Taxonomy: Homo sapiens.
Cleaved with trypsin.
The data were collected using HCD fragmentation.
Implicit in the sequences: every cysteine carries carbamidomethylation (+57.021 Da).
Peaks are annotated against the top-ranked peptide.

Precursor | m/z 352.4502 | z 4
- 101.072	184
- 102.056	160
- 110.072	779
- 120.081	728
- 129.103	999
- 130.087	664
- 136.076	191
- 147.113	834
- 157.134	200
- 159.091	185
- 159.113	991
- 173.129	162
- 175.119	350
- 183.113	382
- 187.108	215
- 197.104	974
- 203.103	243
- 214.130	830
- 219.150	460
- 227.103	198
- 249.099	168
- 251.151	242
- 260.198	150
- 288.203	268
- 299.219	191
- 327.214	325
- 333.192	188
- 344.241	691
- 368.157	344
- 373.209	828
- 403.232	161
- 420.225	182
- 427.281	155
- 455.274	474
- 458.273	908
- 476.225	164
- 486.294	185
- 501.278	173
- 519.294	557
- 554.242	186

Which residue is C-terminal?
K = lysine.

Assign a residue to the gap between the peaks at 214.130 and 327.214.
Observed difference: 113.084. Matching residue: leucine or isoleucine (L/I). Residue mass: 113.084.

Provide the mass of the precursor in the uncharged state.
It is 1405.772 Da, since (m/z − 1.00728) × 4 gives that value.

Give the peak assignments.
immonium Q 101.072 | immonium E 102.056 | immonium H 110.072 | y1-H2O 129.103 | y1-NH3 130.087 | y1 147.113 | y3++ 187.108 | b2-NH3 197.104 | b2 214.130 | a3 299.219 | b3 327.214 | int TEH 368.157 | y3 373.209 | a4 427.281 | b4 455.274 | y4 486.294

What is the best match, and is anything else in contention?
  GRLQVTEHLPEK (confidence 99%)

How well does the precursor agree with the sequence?
That is an error of +2.8 ppm, since the calculated m/z is 352.4492.

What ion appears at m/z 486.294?
The ion y4 accounts for m/z 486.294: the last 4 residues (LPEK), charge 1+.

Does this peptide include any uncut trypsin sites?
After R2; 1 in total.